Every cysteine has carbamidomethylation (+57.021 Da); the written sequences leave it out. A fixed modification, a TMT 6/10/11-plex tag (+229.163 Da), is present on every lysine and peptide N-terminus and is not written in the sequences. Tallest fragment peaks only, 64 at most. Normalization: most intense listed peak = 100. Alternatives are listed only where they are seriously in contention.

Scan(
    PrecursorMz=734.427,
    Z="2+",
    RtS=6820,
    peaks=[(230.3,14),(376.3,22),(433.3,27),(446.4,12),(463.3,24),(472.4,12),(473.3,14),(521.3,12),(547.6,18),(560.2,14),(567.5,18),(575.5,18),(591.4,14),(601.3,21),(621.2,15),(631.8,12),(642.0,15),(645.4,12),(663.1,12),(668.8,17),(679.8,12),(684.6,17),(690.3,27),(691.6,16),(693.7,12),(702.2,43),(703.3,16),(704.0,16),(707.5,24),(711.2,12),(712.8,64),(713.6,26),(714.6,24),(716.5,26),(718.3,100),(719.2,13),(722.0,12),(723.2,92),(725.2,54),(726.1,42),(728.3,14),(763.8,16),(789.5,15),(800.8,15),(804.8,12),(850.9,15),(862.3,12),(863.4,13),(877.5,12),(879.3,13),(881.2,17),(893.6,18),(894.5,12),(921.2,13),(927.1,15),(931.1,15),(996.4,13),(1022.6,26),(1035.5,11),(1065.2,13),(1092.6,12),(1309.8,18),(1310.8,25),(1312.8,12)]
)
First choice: LEELYNTK
Confidence: 0.90
Other candidates: none close
Modifications: only the fixed ones; Order not fixed by the main ion series: L1-E2, L4-Y5, N6-T7
Annotation: 376.3 (y_1) | 591.4 (y_3) | 996.4 (y_6) | 472.4 (b_2) | 601.3 (b_3) | 877.5 (b_5) | 1092.6 (b_7) | 725.2 (precursor-18^2+)

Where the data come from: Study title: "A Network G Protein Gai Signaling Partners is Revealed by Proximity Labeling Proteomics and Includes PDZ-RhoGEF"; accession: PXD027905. The analysed material came from Homo sapiens. The sample was digested using trypsin. Acquired on Orbitrap Fusion with CID. Fragment tolerance: 0.5 m/z.